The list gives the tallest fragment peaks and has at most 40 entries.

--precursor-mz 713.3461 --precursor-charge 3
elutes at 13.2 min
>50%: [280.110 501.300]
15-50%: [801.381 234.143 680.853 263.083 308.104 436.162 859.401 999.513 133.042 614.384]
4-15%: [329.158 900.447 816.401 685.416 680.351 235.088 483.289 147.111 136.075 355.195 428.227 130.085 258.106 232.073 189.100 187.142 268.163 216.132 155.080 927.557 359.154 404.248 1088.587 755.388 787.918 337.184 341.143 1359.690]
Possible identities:
* C(cam)FQETIGSQC(cam)GK(cam)ALPGLSK (confidence 0.75)
* none of these (confidence 0.25)
Neutral mass: 2137.016 Da
Fragment ions:
y1-NH3 130.085
a1 133.042
y1 147.111
int. PG 155.080
y2-H2O 216.132
y2 234.143
int. QE 258.106
int. LPG 268.163
a2 280.110
b2 308.104
int. QET-H2O 341.143
int. PGLS 355.195
int. QET 359.154
y4 404.248
b3 436.162
y5-H2O 483.289
y5 501.300
y6 614.384
y13^2 680.351
y7 685.416
y9 927.557
y13 1359.690

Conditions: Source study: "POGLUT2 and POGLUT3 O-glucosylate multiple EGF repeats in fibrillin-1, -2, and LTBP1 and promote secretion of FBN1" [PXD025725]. Organism: Homo sapiens. Experimental condition: strain: HEK293T; material: recombinant protein purified from conditioned medium; genotype: wild type; protein: LTBP1. Peptides were generated by digestion with trypsin. Measured on Q Exactive (HCD).